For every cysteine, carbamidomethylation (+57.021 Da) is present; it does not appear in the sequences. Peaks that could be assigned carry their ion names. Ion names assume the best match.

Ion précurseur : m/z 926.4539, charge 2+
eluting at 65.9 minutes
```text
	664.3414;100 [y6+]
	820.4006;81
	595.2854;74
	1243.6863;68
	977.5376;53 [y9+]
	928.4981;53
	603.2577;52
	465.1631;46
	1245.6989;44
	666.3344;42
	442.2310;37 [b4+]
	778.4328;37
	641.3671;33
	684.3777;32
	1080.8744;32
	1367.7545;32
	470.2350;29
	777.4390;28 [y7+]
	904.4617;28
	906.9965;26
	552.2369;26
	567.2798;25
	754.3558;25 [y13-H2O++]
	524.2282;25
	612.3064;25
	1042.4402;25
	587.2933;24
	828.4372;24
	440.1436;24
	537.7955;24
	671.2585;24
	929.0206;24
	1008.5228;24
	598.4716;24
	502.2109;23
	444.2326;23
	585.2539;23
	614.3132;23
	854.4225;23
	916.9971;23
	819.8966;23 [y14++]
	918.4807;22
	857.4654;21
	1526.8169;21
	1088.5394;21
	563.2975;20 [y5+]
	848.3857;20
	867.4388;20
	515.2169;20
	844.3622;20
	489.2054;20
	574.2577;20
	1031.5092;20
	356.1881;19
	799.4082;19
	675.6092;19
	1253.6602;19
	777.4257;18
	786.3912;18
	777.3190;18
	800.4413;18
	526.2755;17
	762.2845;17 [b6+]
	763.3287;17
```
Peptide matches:
1. NVLDCCISLLTESSLK [high, 90%]
Cleavages seen: 7 of 15
Measured neutral mass: 1850.893 Da
Residues the ladder does not order: N1-V2, L3-D4, S8-L9, E12-K16

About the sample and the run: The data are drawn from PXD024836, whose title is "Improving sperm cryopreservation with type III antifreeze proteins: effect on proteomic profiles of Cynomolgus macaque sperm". Experimental condition: organism: Macaca fascicularis; material: sperm. The proteins were cleaved with trypsin. The mass spectrometer was timsTOF Pro.